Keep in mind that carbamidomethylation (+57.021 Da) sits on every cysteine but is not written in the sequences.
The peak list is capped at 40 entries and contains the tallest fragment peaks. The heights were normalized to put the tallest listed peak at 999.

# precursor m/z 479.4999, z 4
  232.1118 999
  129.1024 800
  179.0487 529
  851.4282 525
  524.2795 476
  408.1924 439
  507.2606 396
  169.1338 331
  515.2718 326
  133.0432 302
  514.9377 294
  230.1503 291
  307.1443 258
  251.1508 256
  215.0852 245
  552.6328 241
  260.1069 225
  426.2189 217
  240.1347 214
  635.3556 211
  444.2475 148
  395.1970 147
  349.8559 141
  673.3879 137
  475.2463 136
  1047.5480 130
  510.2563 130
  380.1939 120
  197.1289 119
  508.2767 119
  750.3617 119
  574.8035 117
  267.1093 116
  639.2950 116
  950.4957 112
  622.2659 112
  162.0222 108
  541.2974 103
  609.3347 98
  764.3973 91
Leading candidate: CVLHEKTPVSEKVTKC
Reliability: 99%
PTMs: only the fixed ones
Molecular formula: C81H139N23O26S2
Intensity explained: 79%
Cleavages seen: 13 of 15
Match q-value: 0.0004
Organism: Bos taurus
Observed mass: 1913.970 Da
Residues the ladder does not order: C1-V2, H4-E5
Explained peaks:
- 179.0487: y1
- 307.1443: y2
- 408.1924: y3
- 507.2606: y4
- 635.3556: y5
- 764.3973: y6
- 851.4282: y7
- 426.2189: y7++
- 950.4957: y8
- 1047.5480: y9
- 524.2795: y9++
- 349.8559: y9+++
- 574.8035: y10++
- 514.9377: y13+++
- 552.6328: y14+++
- 260.1069: b2
- 639.2950: b5
- 515.2718: y9-H2O++
- 750.3617: b6-NH3
- 133.0432: a1
- 232.1118: a2
- 475.2463: precursor-NH3++++
- 169.1338: int. PV-CO
- 197.1289: int. PV
- 230.1503: int. KT
- 251.1508: int. LH
- 267.1093: int. HE
- 380.1939: int. LHE
- 444.2475: int. VSEK
- 541.2974: int. PVSEK

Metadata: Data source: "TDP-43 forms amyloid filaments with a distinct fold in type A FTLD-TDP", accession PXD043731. This one is from Homo sapiens. Sarkosyl-insoluble, pronase-treated TDP-43 filaments dissolved in HFIP, reduced, alkylated, chymotrypsin-digested, STAGE-tip fractionated; nanoLC C18 (HSS T3) on Orbitrap Eclipse, DDA HCD MS2. Digest: chymotrypsin. Mass spectrometer Orbitrap Eclipse, fragmentation HCD.